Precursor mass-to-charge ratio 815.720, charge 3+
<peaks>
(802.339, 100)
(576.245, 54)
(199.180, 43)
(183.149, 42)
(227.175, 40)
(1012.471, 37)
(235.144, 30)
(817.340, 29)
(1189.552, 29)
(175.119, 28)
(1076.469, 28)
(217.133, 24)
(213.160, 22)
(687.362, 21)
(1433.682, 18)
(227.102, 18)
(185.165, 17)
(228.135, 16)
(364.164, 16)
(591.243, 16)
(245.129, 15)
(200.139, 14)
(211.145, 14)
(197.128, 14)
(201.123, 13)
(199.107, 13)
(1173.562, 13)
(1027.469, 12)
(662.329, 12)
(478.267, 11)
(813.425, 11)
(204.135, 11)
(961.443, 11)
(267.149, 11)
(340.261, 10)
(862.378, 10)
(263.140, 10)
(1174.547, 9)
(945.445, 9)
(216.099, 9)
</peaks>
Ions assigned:
y3 +GC[Carbamidomethyl]K 364.164
y5 +PD 576.245
y7 +PE 802.339
y9 +PI 1012.471
b2 +VY 263.140
b7 862.378
b8 +V 961.443
b9 +D 1076.469
b10 +I 1189.552
b12 +PF 1433.682
b2-H2O 245.129
a2 235.144
internal IP-CO 183.149
internal PE-CO 199.107
internal IP 211.145
internal PE 227.102
Top hit: VYGEM[Dioxidation]LHVDIPFPIPEPDGC[Carbamidomethyl]K [85%]
Mods: dioxidation on M5 and carbamidomethylation on C20
Formula: C110H165N25O34S2
Theoretical neutral mass: 2444.1392 Da
Explained intensity: 52%
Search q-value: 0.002
Taxon: Taeniopygia guttata

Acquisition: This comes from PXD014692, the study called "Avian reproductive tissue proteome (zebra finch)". Taxonomy: Taeniopygia guttata. Conditions of this sample: run type: fraction series; extract: RIPA buffer protein extract, SDS-PAGE in-gel tryptic digest. Peptides were produced with trypsin as the protease. The instrument in this experiment was Q Exactive; ions were fragmented by HCD.